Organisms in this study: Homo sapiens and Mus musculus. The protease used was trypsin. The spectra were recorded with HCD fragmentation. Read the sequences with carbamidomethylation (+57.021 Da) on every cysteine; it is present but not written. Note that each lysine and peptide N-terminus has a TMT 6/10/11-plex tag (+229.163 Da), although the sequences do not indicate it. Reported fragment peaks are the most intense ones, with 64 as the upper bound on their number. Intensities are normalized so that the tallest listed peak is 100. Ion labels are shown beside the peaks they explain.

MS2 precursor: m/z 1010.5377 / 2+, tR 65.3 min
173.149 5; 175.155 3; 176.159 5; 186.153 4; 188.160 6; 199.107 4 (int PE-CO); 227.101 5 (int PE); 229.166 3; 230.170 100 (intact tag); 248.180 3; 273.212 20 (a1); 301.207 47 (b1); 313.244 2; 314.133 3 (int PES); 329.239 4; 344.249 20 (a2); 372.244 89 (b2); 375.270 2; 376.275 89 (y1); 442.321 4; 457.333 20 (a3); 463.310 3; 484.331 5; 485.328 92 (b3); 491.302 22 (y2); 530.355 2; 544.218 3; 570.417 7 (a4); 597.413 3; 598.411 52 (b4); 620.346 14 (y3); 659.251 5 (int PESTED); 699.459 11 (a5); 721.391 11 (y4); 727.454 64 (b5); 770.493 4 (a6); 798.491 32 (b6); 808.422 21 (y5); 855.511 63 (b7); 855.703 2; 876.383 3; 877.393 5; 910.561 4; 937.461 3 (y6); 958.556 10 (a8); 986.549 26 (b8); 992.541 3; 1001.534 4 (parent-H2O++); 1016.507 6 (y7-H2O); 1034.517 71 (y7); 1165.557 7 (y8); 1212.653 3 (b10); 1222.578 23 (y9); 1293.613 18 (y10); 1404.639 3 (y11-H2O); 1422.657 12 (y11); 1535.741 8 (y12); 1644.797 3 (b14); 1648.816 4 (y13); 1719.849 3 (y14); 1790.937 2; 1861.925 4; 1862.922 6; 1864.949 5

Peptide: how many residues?
A total of 15 residues.

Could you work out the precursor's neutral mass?
The value is 2019.061 Da, the product of (m/z − 1.00728) and 2.

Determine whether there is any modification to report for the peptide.
None to report.

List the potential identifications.
AALLEAGMPESTEDK, probability 99%

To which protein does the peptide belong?
(E3-independent) E2 ubiquitin-conjugating enzyme UBE2O (Ube2o, Q6ZPJ3, Mus musculus), residues 1274 to 1288.